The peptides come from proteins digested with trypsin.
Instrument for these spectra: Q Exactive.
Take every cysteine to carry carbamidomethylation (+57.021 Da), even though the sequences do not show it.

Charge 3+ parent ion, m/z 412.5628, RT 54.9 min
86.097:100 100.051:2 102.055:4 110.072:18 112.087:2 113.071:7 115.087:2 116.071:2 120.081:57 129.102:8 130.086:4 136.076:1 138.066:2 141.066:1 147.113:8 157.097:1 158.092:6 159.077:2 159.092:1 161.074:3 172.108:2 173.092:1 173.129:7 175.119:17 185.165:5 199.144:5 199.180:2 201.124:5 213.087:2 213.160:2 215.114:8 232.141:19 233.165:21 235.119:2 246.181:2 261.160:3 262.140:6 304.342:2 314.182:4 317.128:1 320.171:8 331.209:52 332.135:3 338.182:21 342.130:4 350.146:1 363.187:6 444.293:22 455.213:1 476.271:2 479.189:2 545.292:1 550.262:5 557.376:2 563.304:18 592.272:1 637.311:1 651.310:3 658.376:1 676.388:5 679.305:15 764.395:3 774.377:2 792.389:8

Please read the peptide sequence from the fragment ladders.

Charge 3+ and m/z 412.5628 put the neutral mass of the precursor at 1234.667 Da.

y ladder, starting at 19.018 for water plus a proton, read from the C-terminus:
y1 175.119: +156.101 = R
y2 232.141: +57.022 = G
y3 331.209: +99.068 = V
y4 444.293: +113.084 = L/I
y5 557.376: +113.083 = L/I
Subtract the last y ion from the whole peptide (MH+): 678.30 = a gap, not read here

b series, read from the N-terminus, starting from a proton (1.007):
b2 201.124: +200.117 = possibly L/I + S, or T + V
b3 338.182: +137.058 = H
b5 550.262: +212.080 = possibly D + P
b6 679.305: +129.043 = E
b7 792.389: +113.084 = L/I

The steps fix [gap 200.117]H[gap 212.080]ELLVGR, where a mass stands for residues that they leave open. L is written for L/I.

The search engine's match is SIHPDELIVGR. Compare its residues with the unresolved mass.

200.117 Da is SI, whose residues add up to 200.116.
212.080 Da is PD, whose residues add up to 212.080.
Calculated mass 1234.667 Da; observed 1234.667 Da.

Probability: 99%
Matched peaks: y1 = 175.119; y2 = 232.141; y3 = 331.209; y4 = 444.293; y5 = 557.376; b2 = 201.124; b3 = 338.182; b5 = 550.262; b6 = 679.305; b7 = 792.389; y1-NH3 = 158.092; y2-NH3 = 215.114; y3-NH3 = 314.182; b3-H2O = 320.171; b7-H2O = 774.377; a2 = 173.129; a6 = 651.310; a7 = 764.395; int(VG-CO) = 129.102; int(VG) = 157.097; int(IV-CO) = 185.165; int(PD) = 213.087; int(IV) = 213.160; int(HP) = 235.119; int(PDE) = 342.130; int(HPD) = 350.146; int(PDEL) = 455.213; int(HPDE) = 479.189; immonium L/I = 86.097; immonium E = 102.055; immonium H = 110.072; immonium R-NH3 = 112.087